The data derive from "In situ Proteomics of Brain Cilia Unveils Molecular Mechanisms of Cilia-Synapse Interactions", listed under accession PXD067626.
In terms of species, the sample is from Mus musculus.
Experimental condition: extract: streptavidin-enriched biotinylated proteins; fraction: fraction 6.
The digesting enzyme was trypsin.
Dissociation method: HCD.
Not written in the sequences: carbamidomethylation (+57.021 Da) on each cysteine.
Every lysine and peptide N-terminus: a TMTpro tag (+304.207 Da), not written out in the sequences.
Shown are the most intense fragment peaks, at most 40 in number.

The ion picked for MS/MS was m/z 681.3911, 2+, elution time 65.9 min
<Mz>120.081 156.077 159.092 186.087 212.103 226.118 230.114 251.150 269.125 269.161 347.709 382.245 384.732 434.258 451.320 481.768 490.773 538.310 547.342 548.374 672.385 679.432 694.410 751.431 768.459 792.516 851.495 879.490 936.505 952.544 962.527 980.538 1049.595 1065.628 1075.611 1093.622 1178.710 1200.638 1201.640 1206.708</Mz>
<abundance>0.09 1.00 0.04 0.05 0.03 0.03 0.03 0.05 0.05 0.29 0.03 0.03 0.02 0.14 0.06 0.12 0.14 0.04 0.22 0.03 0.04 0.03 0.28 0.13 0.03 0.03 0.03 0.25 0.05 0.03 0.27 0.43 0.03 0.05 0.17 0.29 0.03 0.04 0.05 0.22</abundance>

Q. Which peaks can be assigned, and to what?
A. 120.08 -> immonium F | 156.08 -> y1 | 186.09 -> GQ internal | 212.10 -> QT-H2O internal | 230.11 -> QT internal | 251.15 -> y2-H2O | 269.16 -> y2 | 382.25 -> y3 | 434.26 -> b1 | 547.34 -> b2 | 672.39 -> p-H2O++ | 694.41 -> b3 | 751.43 -> b4 | 851.50 -> a5 | 879.49 -> b5 | 952.54 -> a6 | 962.53 -> b6-H2O | 980.54 -> b6 | 1065.63 -> a7 | 1075.61 -> b7-H2O | 1093.62 -> b7 | 1178.71 -> a8 | 1206.71 -> b8

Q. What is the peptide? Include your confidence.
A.
1. EIFGQTIIH, probability 99%

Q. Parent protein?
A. Electrogenic aspartate/glutamate antiporter SLC25A12, mitochondrial (Slc25a12, Q8BH59), residues 113 to 121.

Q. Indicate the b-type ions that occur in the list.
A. b1, b2, b3, b4, b5, b6, b7 and b8.